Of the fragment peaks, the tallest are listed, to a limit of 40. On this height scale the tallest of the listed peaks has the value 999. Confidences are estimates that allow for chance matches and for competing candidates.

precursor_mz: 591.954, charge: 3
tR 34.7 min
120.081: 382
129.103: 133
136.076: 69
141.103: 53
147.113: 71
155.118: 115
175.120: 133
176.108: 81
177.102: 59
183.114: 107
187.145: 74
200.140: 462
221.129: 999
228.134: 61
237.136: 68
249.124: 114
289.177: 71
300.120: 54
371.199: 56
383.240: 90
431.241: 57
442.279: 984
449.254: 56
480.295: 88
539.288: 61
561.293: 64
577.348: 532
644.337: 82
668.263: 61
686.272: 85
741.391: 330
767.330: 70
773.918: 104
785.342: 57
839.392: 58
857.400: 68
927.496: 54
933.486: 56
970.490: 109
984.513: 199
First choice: TFSDTTHGSVPSDPLGR
Conf.: 0.99
Modified residues: none | Calculated monoisotopic mass: 1772.8329 Da | Intensity explained: 54% | Cleavages seen: 8 of 16 | Precursor neutral mass: 1772.840 Da
Fragment ions: 120.081 is imm(F); 175.120 is y(1); 221.129 is a(2); 249.124 is b(2); 300.120 is int PSD; 371.199 is y(7)++; 442.279 is y(4); 561.293 is y(11)++; 644.337 is y(6); 741.391 is y(7); 927.496 is y(9); 984.513 is y(10)

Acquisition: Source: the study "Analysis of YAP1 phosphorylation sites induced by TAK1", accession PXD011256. The sample was obtained from Homo sapiens. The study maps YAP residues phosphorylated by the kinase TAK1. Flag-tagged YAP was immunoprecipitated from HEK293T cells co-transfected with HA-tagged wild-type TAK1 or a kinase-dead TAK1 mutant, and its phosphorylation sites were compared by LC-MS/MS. Sample conditions: strain: HEK293T; material: cells; genotype: Flag-YAP with HA-TAK1 overexpression; extract: anti-Flag immunoprecipitate (YAP). Digested with trypsin. The mass spectrometer used was LTQ Orbitrap Elite, with HCD as the fragmentation method.